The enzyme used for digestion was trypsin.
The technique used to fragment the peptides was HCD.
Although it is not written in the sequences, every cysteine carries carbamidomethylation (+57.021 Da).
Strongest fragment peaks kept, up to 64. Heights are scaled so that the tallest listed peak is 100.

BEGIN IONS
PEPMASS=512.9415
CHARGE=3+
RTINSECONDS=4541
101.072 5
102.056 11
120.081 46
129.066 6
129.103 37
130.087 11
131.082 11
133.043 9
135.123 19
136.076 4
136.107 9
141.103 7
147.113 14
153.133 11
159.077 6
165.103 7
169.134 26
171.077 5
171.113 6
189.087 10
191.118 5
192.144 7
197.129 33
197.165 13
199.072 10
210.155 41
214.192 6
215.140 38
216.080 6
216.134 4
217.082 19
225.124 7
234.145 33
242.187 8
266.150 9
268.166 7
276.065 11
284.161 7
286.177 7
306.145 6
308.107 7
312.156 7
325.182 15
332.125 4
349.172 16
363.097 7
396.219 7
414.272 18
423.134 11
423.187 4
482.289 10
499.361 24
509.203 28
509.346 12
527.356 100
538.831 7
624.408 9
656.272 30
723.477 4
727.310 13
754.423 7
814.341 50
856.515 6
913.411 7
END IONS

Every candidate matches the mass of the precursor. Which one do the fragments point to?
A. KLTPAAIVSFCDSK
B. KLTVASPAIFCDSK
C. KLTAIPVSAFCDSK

C fits best.

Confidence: high
Peak assignments: 120.08 (imm(F)), 129.10 (y(1)-H2O), 130.09 (y(1)-NH3), 131.08 (int(SA-CO)), 133.04 (imm(C(cam))), 147.11 (y(1)), 159.08 (int(SA)), 169.13 (int(PV-CO)), 197.13 (int(PV)), 214.19 (a(2)), 215.14 (int(LT)), 216.13 (y(2)-H2O), 234.15 (y(2)), 242.19 (b(2)), 266.15 (int(PVS-H2O)), 268.17 (int(LTA-H2O)), 276.07 (int(CD)), 284.16 (int(PVS)), 286.18 (int(LTA)), 306.15 (int(SAF)), 308.11 (int(FC)), 349.17 (y(3)), 363.10 (int(CDS)), 414.27 (b(4)), 423.13 (int(FCD)), 499.36 (a(5)), 509.20 (y(4)), 509.35 (b(5)-H2O), 527.36 (b(5)), 624.41 (b(6)), 656.27 (y(5)), 723.48 (b(7)), 727.31 (y(6)), 814.34 (y(7)), 913.41 (y(8))